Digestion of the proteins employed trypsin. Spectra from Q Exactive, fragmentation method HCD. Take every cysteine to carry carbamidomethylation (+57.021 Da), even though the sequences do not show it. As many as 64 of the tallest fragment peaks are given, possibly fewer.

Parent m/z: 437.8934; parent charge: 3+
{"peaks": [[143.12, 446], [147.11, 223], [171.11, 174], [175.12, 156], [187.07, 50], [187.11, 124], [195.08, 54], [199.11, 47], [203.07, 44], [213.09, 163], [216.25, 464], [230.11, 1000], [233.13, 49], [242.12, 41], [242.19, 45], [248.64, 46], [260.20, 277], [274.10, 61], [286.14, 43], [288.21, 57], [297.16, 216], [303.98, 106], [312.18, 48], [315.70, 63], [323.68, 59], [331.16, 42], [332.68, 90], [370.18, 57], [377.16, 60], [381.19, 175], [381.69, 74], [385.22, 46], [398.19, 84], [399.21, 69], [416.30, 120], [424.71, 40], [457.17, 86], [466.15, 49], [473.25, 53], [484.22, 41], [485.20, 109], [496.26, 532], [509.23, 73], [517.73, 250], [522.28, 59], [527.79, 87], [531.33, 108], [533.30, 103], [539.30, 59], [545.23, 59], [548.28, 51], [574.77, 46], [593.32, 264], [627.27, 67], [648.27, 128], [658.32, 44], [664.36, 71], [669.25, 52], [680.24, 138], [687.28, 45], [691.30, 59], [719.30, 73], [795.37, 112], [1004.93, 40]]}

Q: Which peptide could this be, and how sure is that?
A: {"EQHLRDSADLK": "good"}

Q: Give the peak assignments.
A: 147.11 y1 | 230.11 a2 | 242.19 y2-H2O | 260.20 y2 | 274.10 int. DSA | 323.68 b5-H2O^2 | 332.68 b5^2 | 377.16 b3-H2O | 381.19 b6-H2O^2 | 381.69 b6-NH3^2 | 385.22 int. LRD | 424.71 b7-H2O^2 | 517.73 b9-H2O^2 | 527.79 y9^2 | 533.30 y5 | 574.77 b10-NH3^2 | 664.36 b5

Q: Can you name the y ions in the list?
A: y1, y2, y5 and y9.

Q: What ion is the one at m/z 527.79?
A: The ion at m/z 527.79 is y9^2, corresponding to the last 9 residues (HLRDSADLK), charge 2+.